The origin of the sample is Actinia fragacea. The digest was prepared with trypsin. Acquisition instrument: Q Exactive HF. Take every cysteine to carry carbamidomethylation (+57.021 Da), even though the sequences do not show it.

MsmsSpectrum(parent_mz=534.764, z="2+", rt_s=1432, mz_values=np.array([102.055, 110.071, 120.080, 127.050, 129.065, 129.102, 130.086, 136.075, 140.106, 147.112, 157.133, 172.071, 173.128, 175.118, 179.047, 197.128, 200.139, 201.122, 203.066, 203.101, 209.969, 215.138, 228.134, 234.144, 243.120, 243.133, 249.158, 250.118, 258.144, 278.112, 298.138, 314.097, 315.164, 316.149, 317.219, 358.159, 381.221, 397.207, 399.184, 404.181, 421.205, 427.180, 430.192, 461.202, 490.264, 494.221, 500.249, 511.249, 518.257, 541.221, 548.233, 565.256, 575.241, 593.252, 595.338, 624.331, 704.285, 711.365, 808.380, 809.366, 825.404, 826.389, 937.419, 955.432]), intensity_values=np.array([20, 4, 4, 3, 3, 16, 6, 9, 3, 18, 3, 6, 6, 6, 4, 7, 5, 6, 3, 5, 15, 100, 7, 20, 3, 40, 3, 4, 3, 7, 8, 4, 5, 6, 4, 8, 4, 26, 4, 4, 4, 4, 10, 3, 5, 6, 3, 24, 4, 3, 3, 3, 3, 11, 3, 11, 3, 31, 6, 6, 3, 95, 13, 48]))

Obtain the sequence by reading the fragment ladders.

Precursor m/z = 534.764, charge = 2+, neutral mass = 1067.513 Da.

The y series is read from the C-terminus and starts from water plus a proton (19.018):
y1 147.112: +128.094 = K
y2 234.144: +87.032 = S
y3 397.207: +163.063 = Y
y4 511.249: +114.042 = N
y5 624.331: +113.082 = L/I
y6 711.365: +87.034 = S
y7 826.389: +115.024 = D
y8 955.432: +129.043 = E
Going from the last y ion to the whole peptide (MH+): 113.09 = L/I

Starting from a proton (1.007), the b series reads from the N-terminus:
b2 243.133: +242.126 = maybe E + L/I, or K + N; order not shown
b3 358.159: +115.026 = D

Matched peptide: LEDSLNYSK. Calculated mass: 1067.514 Da. The ladders do not distinguish L from I.

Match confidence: almost certain, 99%
Fragment annotation: 147.112: y1; 234.144: y2; 397.207: y3; 511.249: y4; 624.331: y5; 711.365: y6; 826.389: y7; 955.432: y8; 243.133: b2; 358.159: b3; 129.102: y1-H2O; 130.086: y1-NH3; 494.221: y4-NH3; 808.380: y7-H2O; 809.366: y7-NH3; 937.419: y8-H2O; 427.180: b4-H2O; 215.138: a2; 173.128: internal-SL-CO; 200.139: internal-LN-CO; 201.122: internal-SL; 203.066: internal-DS; 228.134: internal-LN; 250.118: internal-NY-CO; 278.112: internal-NY; 298.138: internal-DSL-H2O; 315.164: internal-SLN; 316.149: internal-DSL; 430.192: internal-DSLN; 102.055: Imm-E; 136.075: Imm-Y